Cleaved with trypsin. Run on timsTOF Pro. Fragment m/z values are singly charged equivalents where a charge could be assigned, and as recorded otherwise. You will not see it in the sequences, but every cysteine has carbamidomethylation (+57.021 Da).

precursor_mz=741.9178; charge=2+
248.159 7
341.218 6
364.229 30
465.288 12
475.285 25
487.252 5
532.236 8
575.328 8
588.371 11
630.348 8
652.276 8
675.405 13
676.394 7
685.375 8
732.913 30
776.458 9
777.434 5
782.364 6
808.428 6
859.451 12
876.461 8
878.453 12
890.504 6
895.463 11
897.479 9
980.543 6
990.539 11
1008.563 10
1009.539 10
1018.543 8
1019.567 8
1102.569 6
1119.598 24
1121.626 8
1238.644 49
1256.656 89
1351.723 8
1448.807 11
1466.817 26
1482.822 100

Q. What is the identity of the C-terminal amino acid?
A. Lysine (K).

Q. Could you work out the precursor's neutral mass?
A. Mass (neutral) 1481.821 Da, computed as (m/z − 1.00728) × 2.

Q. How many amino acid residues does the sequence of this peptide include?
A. Its length is 13 residues.

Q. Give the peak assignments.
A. 248.159: y2+ +TK, 475.285: y4+ +IN, 588.371: y5+ +L, 675.405: y6+ +S, 776.458: y7+ +T, 890.504: y8+ +N, 1018.543: y9+ +Q, 1119.598: y10+ +T, 1256.656: y11+ +H, 685.375: y12++ +L, 364.229: b3+ +LLH, 465.288: b4+ +T, 808.428: b7+ +QNT, 895.463: b8+ +S, 1008.563: b9+ +L, 1121.626: b10+ +I, 1102.569: y10-NH3+, 1238.644: y11-H2O+, 1351.723: y12-H2O+, 575.328: b5-H2O+, 990.539: b9-H2O+, 732.913: precursor-H2O++, 1482.822: precursor+, 341.218: internal LIN

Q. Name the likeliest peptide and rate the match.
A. {"LLHTQNTSLINTK": 0.99}

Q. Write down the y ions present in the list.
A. y2, y4, y5, y6, y7, y8, y9, y10, y11 and y12.

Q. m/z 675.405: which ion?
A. You are looking at y6+ at m/z 675.405, which corresponds to the last 6 residues (SLINTK), charge 1+.

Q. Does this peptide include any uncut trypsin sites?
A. No missed sites.

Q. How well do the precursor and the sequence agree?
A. Calc. m/z 741.9174, error +0.6 ppm.